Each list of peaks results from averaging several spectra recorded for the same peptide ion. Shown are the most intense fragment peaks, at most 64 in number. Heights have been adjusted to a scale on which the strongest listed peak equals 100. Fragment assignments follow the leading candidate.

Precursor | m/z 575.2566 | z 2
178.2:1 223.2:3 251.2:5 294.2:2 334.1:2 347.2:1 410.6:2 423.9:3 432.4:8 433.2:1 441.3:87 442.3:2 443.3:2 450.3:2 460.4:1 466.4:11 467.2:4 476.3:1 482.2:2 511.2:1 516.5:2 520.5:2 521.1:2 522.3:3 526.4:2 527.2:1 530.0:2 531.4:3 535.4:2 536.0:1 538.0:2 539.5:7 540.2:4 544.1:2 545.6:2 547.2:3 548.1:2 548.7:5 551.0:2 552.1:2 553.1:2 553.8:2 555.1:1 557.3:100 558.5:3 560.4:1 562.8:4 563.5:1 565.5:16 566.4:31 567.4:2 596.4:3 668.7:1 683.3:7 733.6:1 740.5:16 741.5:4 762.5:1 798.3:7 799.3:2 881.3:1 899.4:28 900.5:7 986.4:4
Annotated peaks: 596.4 is y5, 683.3 is y6 +S, 798.3 is y7 +D, 899.4 is y8 +T, 450.3 is y8^2, 251.2 is b2 +YS, 467.2 is b4 +TD, 441.3 is y8-H2O^2, 334.1 is b3-H2O, 223.2 is a2, 566.4 is precursor-H2O^2, 799.3 is y7 13C, 900.5 is y8 13C
Sequence: YSTDSNSTFK
Est. probability: 99%
Chemical formula: C49H72N12O20
Explained intensity: 43%

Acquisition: The sample derives from Schizosaccharomyces pombe. MS/MS fragmentation: CID. Fragments were measured at unit resolution, so match them within 0.5 m/z.